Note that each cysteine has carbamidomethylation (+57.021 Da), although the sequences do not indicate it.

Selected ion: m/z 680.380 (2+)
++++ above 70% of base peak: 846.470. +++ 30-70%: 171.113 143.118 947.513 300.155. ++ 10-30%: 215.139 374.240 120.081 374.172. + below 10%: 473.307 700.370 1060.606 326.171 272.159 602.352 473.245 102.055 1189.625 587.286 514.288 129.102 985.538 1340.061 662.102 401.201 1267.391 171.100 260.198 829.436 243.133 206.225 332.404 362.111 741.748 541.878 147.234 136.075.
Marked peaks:
y2 +IK 260.20
y3 +N 374.24
y4 +V 473.31
y5 +E 602.35
y7 +PF 846.47
y8 +T 947.51
y9 +I 1060.61
b2 +GL 171.11
b3 +E 300.16
b5 +IT 514.29
y1-H2O 129.10
y7-NH3 829.44
a2 143.12
a3 272.16
int IT 215.14
int LE 243.13
int PFE 374.17
int PFEVN 587.29
int PFEVNI 700.37
E immonium 102.06
F immonium 120.08
Possible sequences:
#1 GLEITPFEVNIK - 99%
Modifications: none; Molecular formula: C63H102N14O19; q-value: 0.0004; Species: Flavobacterium johnsoniae

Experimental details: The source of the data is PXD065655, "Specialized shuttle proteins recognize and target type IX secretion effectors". Source species: Flavobacterium johnsoniae. Conditions of this sample: strain: CJ1827 (streptomycin-resistant derivative of ATCC 17061); material: cell lysate; medium: Casitone Yeast Extract (CYE); extract: anti-GFP co-immunoprecipitation after DSSO cross-linking. The digest was prepared with trypsin. For these measurements the instrument was Q Exactive Plus. Fragments with a clear isotope pattern were recalculated as singly charged ions.